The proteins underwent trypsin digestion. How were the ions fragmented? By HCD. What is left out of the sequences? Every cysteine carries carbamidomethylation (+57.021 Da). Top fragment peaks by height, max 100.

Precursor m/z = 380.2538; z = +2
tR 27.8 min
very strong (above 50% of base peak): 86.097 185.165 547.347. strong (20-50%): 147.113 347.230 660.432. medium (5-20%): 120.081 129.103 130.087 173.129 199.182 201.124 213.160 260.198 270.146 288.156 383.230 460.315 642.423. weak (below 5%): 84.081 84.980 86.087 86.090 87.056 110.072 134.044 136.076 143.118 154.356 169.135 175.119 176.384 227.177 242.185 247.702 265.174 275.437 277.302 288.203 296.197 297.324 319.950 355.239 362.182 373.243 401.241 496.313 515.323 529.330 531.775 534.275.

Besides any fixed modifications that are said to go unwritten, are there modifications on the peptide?
No, none to report.

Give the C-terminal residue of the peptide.
That is lysine (K).

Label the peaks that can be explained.
y1 at 147.113 | y2 at 260.198 | y3 at 347.230 | y4 at 460.315 | y5 at 547.347 | y6 at 660.432 | b2 at 213.160 | y1-H2O at 129.103 | y1-NH3 at 130.087 | y2-H2O at 242.185 | y5-H2O^2 at 265.174 | y6-H2O at 642.423 | a2 at 185.165 | int. LS-CO at 173.129 | int. LS at 201.124 | int. SLS-H2O at 270.146 | int. SLS at 288.156 | int. LSLS at 401.241 | imm(K-NH3) at 84.081 | imm(L/I) at 86.097

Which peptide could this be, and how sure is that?
VLSLSIK
Estimated probability: 99%